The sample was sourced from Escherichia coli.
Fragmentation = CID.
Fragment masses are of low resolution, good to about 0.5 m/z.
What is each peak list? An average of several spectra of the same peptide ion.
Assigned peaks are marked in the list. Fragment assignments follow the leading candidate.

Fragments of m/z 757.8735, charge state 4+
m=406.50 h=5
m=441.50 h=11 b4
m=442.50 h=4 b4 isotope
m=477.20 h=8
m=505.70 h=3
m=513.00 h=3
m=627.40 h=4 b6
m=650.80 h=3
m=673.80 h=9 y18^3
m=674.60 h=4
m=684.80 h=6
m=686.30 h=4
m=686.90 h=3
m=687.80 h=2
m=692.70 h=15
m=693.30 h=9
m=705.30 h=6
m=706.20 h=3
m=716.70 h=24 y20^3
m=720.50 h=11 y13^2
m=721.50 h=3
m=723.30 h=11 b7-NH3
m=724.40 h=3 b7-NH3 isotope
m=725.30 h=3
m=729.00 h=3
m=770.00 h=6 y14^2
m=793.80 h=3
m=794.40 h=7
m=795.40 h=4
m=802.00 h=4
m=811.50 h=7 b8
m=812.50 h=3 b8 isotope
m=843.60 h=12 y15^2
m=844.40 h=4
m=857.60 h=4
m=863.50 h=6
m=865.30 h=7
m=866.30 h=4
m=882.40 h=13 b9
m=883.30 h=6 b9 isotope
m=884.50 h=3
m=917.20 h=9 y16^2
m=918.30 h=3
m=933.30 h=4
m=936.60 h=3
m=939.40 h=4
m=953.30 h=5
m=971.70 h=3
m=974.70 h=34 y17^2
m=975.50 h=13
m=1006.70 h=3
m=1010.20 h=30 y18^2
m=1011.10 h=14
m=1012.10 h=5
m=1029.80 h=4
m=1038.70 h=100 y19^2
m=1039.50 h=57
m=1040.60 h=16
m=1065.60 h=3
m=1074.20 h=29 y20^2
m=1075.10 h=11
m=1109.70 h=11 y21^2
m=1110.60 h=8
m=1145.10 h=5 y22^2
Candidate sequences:
#1 VNNIGEIAAAGADM(+15.99)FVAGSAIFDQPDYKK (99%)
Explained intensity: 54% | Bonds covered: 12 of 28